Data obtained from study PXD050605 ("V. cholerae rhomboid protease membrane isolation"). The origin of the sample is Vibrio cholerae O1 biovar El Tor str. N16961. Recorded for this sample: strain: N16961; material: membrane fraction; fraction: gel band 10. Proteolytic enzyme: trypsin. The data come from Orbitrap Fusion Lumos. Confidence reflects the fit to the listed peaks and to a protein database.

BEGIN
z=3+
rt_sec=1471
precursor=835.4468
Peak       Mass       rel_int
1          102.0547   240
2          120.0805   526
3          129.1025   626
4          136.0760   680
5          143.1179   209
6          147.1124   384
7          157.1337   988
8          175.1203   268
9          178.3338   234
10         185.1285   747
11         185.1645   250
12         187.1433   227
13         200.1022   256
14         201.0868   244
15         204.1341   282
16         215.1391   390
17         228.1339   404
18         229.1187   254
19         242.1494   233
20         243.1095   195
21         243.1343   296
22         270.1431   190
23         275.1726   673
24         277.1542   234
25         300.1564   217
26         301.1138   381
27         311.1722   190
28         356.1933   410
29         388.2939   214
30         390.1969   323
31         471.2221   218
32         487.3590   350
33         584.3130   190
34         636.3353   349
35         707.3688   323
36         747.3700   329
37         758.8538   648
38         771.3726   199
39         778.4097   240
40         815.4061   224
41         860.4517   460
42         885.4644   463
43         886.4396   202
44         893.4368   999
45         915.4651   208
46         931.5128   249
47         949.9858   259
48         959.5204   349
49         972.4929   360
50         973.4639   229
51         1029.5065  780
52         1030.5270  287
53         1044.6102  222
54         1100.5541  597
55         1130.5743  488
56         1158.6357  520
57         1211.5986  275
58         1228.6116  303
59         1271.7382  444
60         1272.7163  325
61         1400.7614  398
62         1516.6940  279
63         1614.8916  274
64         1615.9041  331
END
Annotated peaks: {"147.11": "y1", "388.29": "y3", "487.36": "y4", "1044.61": "y9", "1158.64": "y10", "1271.74": "y11", "1400.76": "y12", "1614.89": "y14", "185.13": "b2", "129.10": "y1-H2O", "973.46": "b9-H2O", "157.13": "a2", "301.11": "int(DNA)", "102.05": "immonium E", "136.08": "immonium Y", "1615.90": "y14 M+1"}
Possible identities:
- IAEDNAYITIELNTNNEVVIKK | 90%
Monoisotopic mass: 2503.3170 Da; Mass error: +0.6 ppm; Cleavages seen: 9 of 21; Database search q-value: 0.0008; Protein: Sec translocon accessory complex subunit YajC (VC_0742, Q9KTY8); Position in protein: 74-95
Probably mixed in: INQVEYLVNGLEAIGVIC(+57.02)QQAGGHAAFVDAGK, 4+, precursor 836.18. Ions: y2 204.13, b2 228.13, y3 275.17, b3 356.19, y4 390.20, y6 636.34, y7 707.37, b6 747.37, y8 778.41, b7 860.45, y9 915.47, b8 959.52, y10 972.49, y11 1029.51, b10 1130.57, y13 1228.61, y15 1516.69